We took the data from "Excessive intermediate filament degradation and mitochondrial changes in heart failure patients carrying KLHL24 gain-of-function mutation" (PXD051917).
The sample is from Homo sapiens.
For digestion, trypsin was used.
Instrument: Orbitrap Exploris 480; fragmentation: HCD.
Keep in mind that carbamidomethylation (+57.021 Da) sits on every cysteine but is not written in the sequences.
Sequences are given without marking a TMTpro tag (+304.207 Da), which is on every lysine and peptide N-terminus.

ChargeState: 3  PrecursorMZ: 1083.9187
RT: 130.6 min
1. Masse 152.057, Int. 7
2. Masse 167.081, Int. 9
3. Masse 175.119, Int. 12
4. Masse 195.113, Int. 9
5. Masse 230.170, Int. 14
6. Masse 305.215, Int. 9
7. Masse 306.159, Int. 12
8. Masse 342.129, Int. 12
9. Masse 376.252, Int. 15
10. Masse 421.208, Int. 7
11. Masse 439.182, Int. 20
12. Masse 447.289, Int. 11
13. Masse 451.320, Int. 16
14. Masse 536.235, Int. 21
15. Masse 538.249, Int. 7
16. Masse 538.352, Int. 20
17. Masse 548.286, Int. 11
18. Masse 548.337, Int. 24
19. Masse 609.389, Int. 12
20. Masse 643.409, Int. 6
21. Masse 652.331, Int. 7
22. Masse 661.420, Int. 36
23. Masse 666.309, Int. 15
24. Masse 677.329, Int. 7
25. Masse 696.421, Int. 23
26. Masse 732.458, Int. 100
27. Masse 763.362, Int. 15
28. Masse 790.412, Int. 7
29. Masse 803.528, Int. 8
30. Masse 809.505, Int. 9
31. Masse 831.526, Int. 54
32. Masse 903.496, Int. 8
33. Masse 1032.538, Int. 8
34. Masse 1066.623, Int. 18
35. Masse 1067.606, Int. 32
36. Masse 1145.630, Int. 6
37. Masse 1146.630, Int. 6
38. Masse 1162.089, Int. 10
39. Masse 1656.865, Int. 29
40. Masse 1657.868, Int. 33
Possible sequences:
1. AATLAVPPPEDVQPSAQQLELLELEMR, 99%
PTMs: only the fixed ones | Chemical formula: C137[13C]7H238N34[15N]2O46S | Share of listed intensity explained: 72% | Bonds covered: 15 of 26 | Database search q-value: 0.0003 | Protein: Caspase activity and apoptosis inhibitor 1 (CAAP1, Q9H8G2) | Species: Homo sapiens | Order taken from the database: P7-Q13, P14-Q18, L24-E25
Ion assignments: 175.119 -> y1 | 195.113 -> int. PP | 305.215 -> whole tag | 306.159 -> y2 | 342.129 -> int. PED | 376.252 -> b1 | 421.208 -> int. PPPE | 439.182 -> int. PPED | 447.289 -> b2 | 536.235 -> int. PPPED | 538.249 -> int. PPEDV | 548.286 -> y4 | 548.337 -> b3 | 643.409 -> b4-18 | 661.420 -> b4 | 666.309 -> int. PPEDVQ | 677.329 -> y5 | 732.458 -> b5 | 790.412 -> y6 | 803.528 -> a6 | 831.526 -> b6 | 903.496 -> y7 | 1032.538 -> y8 | 1145.630 -> y9 | 1146.630 -> y9 13C | 1656.865 -> y14 | 1657.868 -> y14 13C